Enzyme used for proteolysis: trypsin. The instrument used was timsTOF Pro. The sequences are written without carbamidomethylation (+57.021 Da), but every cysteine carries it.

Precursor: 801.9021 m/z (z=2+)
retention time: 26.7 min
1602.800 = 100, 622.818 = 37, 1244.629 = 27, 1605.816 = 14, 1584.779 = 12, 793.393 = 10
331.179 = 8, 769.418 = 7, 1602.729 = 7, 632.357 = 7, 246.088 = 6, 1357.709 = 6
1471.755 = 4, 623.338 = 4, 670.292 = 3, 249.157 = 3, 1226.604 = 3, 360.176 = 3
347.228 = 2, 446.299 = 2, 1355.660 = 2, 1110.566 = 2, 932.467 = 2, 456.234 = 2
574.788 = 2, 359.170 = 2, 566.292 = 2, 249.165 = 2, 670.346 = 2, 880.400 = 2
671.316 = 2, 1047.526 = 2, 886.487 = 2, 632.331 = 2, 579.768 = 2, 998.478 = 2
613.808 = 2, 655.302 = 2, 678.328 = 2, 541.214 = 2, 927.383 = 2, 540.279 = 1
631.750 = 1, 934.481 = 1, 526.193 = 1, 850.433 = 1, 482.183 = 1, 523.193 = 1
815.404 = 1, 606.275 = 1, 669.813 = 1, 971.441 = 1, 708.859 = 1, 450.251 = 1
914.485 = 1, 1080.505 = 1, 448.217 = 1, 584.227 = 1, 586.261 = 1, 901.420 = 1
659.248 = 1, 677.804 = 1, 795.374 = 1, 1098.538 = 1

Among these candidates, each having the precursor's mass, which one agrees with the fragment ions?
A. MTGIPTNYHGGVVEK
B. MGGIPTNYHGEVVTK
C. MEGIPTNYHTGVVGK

B. b and y ions matched to peaks: 1 for A, 16 for B and 1 for C.

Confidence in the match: 0.99
Matched peaks:
* 246.09 = b3
* 331.18 = a4
* 347.23 = y3
* 359.17 = b4
* 446.30 = y4
* 456.23 = b5
* 613.81 = y11-18^2
* 622.82 = y11^2
* 632.36 = y6
* 669.81 = b13-17^2
* 670.29 = internal PTNYHG
* 670.35 = y12-18^2
* 671.32 = b7
* 678.33 = b13^2
* 769.42 = y7
* 793.39 = parent-17^2
* 914.49 = y8-18
* 932.47 = y8
* 971.44 = b9
* 1226.60 = y11-18
* 1244.63 = y11
* 1355.66 = b13
* 1357.71 = y12
* 1471.76 = y14
* 1602.80 = parent